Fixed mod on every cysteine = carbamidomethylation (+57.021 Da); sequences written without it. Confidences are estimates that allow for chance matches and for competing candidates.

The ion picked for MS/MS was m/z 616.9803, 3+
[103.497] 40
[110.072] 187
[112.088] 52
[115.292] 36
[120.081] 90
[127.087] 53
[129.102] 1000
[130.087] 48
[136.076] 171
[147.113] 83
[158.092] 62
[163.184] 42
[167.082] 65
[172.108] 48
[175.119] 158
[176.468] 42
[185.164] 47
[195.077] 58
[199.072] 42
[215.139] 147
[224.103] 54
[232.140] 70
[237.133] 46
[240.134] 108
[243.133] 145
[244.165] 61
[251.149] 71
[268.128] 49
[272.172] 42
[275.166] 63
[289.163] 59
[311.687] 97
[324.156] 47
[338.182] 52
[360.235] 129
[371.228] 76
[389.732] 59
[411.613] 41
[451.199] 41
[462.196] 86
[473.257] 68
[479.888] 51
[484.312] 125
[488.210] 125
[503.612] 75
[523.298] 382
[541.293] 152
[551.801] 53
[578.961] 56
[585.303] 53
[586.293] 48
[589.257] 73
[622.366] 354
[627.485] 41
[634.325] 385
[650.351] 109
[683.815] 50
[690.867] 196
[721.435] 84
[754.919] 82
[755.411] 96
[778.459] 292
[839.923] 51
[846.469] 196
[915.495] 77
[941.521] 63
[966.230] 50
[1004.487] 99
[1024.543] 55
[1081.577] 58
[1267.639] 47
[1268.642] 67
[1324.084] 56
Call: IEKIGEGT[Phospho]YGVVYKGR, 0.99
Mods: phosphorylation on T8
Chemical formula: C80H130N21O27P
Monoisotopic mass: 1847.9183 Da
Precursor error: +0.4 ppm
Organism: Homo sapiens
Precursor neutral mass: 1847.919 Da
Identified fragments: Imm-R-NH3 (112.088), Imm-Y (136.076), y1-NH3 (158.092), y3-NH3^2 (172.108), y1 (175.119), a2 (215.139), y2 (232.140), b2 (243.133), y5^2 (311.687), y3 (360.235), b3 (371.228), y7^2 (389.732), b4 (484.312), y4 (523.298), y10-H3PO4^2 (541.293), y5 (622.366), y12-H3PO4^2 (634.325), y13-H3PO4^2 (690.867), y6 (721.435), y14-H3PO4^2 (754.919), y14-H3PO4^2+i (755.411), y7 (778.459), y8 (941.521), y10-H3PO4 (1081.577), y12-H3PO4 (1267.639), y12-H3PO4+i (1268.642)

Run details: The analysed material came from Homo sapiens. Experimental condition: material: cultured cells (cell line). The instrument was Q Exactive HF.